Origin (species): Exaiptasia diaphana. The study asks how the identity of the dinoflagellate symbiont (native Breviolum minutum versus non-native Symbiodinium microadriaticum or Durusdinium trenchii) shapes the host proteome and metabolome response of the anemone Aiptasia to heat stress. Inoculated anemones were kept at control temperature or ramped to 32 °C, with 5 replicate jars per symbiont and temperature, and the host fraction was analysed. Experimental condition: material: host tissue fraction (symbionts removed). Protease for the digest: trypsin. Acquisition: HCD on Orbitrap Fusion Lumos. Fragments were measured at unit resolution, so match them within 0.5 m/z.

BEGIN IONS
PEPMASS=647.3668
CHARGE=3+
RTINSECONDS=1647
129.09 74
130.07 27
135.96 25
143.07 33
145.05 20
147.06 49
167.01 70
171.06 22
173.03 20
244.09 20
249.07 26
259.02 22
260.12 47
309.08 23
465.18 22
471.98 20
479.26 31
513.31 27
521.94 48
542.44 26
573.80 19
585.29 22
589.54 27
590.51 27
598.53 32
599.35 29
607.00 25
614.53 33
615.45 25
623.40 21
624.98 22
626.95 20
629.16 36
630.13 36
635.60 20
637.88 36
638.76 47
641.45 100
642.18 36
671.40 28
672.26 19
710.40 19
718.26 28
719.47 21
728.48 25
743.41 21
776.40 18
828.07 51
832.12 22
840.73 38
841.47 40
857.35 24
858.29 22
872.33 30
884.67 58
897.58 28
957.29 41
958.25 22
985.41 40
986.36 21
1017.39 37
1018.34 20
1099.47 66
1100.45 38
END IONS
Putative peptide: ATIKRPSSNKEEPIELK (confidence 99%)
Modifications: none
Chemical formula: C84H146N24O28
Error: +2.4 ppm
Bonds covered: 10 of 16
Protein match: Calponin-homology (CH) domain-containing protein (A0A913WYH0)
Position in protein: 2230-2246
Species: Exaiptasia diaphana
Residues whose order the peaks leave open: A1-T2, K4-S8, P13-I14
Assignments: prec-H2O³⁺ (641.45) | y1-H2O (129.09) | y9 (1099.47) | y15²⁺ (884.67) | y14²⁺ (828.07) | y1 (147.06) | y2 (260.12) | y8 (985.41) | b8 (841.47) | b15²⁺ (840.73) | y9 13C (1100.45) | y5 (599.35) | b16²⁺ (897.58) | b12²⁺ (671.40) | b10²⁺ (542.44) | b11²⁺ (607.00) | y6 (728.48) | y7 (857.35) | b15-H2O²⁺ (832.12) | y8 13C (986.36) | a2 (145.05) | b2 (173.03) | b14²⁺ (776.40)